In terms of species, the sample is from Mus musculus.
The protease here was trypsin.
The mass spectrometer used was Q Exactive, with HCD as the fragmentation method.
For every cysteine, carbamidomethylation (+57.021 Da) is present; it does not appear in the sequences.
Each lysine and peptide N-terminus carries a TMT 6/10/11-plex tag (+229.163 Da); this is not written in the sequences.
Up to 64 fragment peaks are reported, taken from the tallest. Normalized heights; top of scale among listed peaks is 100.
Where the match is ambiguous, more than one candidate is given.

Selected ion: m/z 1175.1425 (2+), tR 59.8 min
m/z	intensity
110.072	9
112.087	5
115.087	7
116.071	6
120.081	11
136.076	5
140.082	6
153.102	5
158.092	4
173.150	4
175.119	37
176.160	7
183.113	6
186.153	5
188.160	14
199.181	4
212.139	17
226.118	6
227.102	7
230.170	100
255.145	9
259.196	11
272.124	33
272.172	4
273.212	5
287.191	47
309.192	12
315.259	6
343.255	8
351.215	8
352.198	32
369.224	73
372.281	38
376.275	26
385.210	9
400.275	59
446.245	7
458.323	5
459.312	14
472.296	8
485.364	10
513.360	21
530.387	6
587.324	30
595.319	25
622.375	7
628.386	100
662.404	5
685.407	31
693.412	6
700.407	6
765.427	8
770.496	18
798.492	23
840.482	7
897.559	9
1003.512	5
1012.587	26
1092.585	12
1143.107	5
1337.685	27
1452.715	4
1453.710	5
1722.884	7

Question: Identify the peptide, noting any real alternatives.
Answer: GLLDGLVN[Deamidated]GSTPMVGIPEPPR
Probability correct: 99%

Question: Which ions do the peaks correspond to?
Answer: 175.119 [y1], 272.172 [y2], 369.224 [y3], 595.319 [y5], 765.427 [y7], 1092.585 [y10], 1337.685 [y13], 1452.715 [y14], 287.191 [b1], 400.275 [b2], 513.360 [b3], 628.386 [b4], 685.407 [b5], 798.492 [b6], 897.559 [b7], 1012.587 [b8], 158.092 [y1-NH3], 255.145 [y2-NH3], 351.215 [y3-H2O], 352.198 [y3-NH3], 259.196 [a1], 372.281 [a2], 485.364 [a3], 770.496 [a6], 227.102 [internal PE], 272.124 [internal VN[Deamidated]G], 385.210 [internal DGLV], 112.087 [R-NH3 immonium], 230.170 [whole tag], 1453.710 [y14 isotope]

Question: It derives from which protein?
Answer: Synaptopodin 2-like protein (Synpo2l, Q8BWB1), residues 730 to 750.

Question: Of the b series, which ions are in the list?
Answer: b1, b2, b3, b4, b5, b6, b7 and b8.

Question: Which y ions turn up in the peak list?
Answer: y1, y2, y3, y5, y7, y10, y13 and y14.